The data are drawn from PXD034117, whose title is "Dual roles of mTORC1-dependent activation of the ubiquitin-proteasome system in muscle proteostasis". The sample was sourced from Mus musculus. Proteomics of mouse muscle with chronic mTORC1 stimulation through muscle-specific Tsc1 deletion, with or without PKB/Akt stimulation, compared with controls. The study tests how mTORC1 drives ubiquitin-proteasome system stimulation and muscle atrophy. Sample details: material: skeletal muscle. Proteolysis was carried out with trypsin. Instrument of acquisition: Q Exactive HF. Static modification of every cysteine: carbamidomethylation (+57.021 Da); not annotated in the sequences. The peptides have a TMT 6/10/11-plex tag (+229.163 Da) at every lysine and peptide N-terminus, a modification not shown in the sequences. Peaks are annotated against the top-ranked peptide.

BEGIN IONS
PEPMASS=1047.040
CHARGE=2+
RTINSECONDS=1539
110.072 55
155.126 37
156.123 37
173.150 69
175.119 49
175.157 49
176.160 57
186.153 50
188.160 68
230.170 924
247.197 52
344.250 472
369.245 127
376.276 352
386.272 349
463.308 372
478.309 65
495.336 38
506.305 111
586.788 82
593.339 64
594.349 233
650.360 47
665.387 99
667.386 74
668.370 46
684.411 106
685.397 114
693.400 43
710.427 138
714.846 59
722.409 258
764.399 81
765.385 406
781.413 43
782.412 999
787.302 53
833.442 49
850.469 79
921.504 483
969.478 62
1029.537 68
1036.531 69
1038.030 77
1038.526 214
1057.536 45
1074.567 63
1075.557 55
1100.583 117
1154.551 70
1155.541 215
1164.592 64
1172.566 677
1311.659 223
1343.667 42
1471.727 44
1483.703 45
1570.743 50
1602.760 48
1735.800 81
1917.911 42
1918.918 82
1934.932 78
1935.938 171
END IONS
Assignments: y1 = 376.276; y2 = 463.308; y3 = 594.349; y4 = 665.387; y5 = 722.409; y6 = 850.469; y7 = 921.504; y8 = 1036.531; y10 = 1164.592; y11 = 1311.659; y13 = 1483.703; y14 = 1570.743; b1 = 386.272; b4 = 667.386; b5 = 782.412; b8 = 1057.536; b9 = 1172.566; b9(2+) = 586.788; b12(2+) = 714.846; y6-NH3 = 833.442; b2-NH3 = 506.305; b3-NH3 = 593.339; b4-NH3 = 650.360; b5-H2O = 764.399; b5-NH3 = 765.385; b7-NH3 = 969.478; b9-H2O = 1154.551; b9-NH3 = 1155.541; a2 = 495.336; parent-H2O(2+) = 1038.030; parent-NH3(2+) = 1038.526; Imm-H = 110.072; whole tag = 230.170
Candidate: RHSGDFGADAQGAMSK
Confidence: 0.99
Monoisotopic mass: 2092.0526 Da
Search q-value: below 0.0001
From protein: Myoglobin (Mb, P04247)
Residues: 119-134
Order not shown by the fragments: G7-A8